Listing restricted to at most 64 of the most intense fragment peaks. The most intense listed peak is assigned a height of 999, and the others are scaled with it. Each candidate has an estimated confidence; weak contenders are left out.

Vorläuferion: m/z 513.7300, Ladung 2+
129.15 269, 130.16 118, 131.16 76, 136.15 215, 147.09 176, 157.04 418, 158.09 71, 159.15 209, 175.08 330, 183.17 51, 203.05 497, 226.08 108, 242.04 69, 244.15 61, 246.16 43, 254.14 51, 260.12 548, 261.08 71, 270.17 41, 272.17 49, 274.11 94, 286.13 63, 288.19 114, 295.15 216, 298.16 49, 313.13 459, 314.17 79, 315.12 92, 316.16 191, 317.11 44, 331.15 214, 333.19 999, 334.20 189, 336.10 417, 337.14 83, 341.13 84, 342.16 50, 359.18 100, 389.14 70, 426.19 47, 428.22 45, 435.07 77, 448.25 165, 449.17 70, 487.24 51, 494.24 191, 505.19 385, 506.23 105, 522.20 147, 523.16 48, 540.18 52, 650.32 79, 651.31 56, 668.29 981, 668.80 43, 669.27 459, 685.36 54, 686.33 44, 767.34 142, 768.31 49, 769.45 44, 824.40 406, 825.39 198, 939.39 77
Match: SDGVYGDWK (confident)
Molecular formula: C46H63N11O16
Monoisotopic mass: 1025.4454 Da
Mass error: +0.0 ppm
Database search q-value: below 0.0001
Species: Trichodesmium erythraeum
Precursor neutral mass: 1025.445 Da
Matched peaks:
129.15 269 <y1-H2O>, 130.16 118 <unknown>, 131.16 76 <unknown>, 136.15 215 <immonium Y>, 147.09 176 <y1>, 157.04 418 <unknown>, 158.09 71 <unknown>, 159.15 209 <immonium W>, 175.08 330 <a2>, 183.17 51 <unknown>, 203.05 497 <b2>, 226.08 108 <unknown>, 242.04 69 <b3-H2O>, 244.15 61 <unknown>, 246.16 43 <unknown>, 254.14 51 <unknown>, 260.12 548 <b3>, 261.08 71 <unknown>, 270.17 41 <unknown>, 272.17 49 <unknown>, 274.11 94 <unknown>, 286.13 63 <unknown>, 288.19 114 <unknown>, 295.15 216 <unknown>, 298.16 49 <unknown>, 313.13 459 <unknown>, 314.17 79 <unknown>, 315.12 92 <y2-H2O>, 316.16 191 <y2-NH3>, 317.11 44 <unknown>, 331.15 214 <a4>, 333.19 999 <y2>, 334.20 189 <unknown>, 336.10 417 <unknown>, 337.14 83 <unknown>, 341.13 84 <b4-H2O>, 342.16 50 <unknown>, 359.18 100 <b4>, 389.14 70 <unknown>, 426.19 47 <unknown>, 428.22 45 <unknown>, 435.07 77 <unknown>, 448.25 165 <y3>, 449.17 70 <unknown>, 487.24 51 <y4-H2O>, 494.24 191 <a5>, 505.19 385 <y4>, 506.23 105 <y4 13C>, 522.20 147 <b5>, 523.16 48 <b5 13C>, 540.18 52 <unknown>, 650.32 79 <y5-H2O>, 651.31 56 <unknown>, 668.29 981 <y5>, 668.80 43 <unknown>, 669.27 459 <unknown>, 685.36 54 <unknown>, 686.33 44 <unknown>, 767.34 142 <y6>, 768.31 49 <y6 13C>, 769.45 44 <unknown>, 824.40 406 <y7>, 825.39 198 <y7 13C>, 939.39 77 <y8>

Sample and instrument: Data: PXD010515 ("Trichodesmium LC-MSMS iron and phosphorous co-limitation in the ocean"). Organism(s): Trichodesmium erythraeum IMS101. The sample: strain: IMS101. Digestion protease: trypsin. Instrument used: Orbitrap Fusion. Fragments were measured at unit resolution, so match them within 0.5 m/z.